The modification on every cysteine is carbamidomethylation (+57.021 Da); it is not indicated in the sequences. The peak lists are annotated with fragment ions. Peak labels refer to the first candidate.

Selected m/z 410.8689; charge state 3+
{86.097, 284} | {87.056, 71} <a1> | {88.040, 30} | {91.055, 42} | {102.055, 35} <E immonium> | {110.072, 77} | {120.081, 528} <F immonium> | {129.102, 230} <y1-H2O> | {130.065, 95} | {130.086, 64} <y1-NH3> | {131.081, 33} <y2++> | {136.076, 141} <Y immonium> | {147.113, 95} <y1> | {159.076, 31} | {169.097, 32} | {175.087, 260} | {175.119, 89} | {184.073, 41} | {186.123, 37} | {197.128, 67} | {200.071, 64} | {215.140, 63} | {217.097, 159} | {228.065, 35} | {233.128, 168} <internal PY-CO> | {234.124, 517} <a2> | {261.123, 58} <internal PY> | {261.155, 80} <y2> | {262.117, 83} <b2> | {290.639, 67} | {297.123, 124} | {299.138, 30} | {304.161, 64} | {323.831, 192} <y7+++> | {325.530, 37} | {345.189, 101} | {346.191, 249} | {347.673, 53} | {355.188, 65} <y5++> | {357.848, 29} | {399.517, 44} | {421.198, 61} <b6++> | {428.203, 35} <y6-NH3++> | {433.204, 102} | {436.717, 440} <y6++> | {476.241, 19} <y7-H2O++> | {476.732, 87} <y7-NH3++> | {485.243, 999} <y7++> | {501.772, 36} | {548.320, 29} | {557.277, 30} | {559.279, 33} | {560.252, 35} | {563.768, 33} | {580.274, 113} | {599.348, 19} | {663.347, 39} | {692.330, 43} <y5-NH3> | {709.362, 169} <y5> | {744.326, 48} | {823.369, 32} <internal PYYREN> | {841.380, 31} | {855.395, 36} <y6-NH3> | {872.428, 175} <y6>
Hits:
1. NFPYYRENK 99%
Mods: none
Molecular formula: C57H79N15O16
Monoisotopic mass: 1229.5829 Da
Intensity explained: 62%
Protein: Forkhead box protein G1 (FOXG1, P55316)
Location: 214-222
Precursor neutral mass: 1229.585 Da
Residues whose order the peaks leave open: N1-F2, Y5-R6

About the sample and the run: Sample source (organism): Homo sapiens. Sample details: strain: U2OS; treatment: hydroxyurea; time: 2 h; extract: His10-SUMO-2 conjugate purification (denaturing). The digest was prepared with trypsin. Spectra were acquired by HCD fragmentation.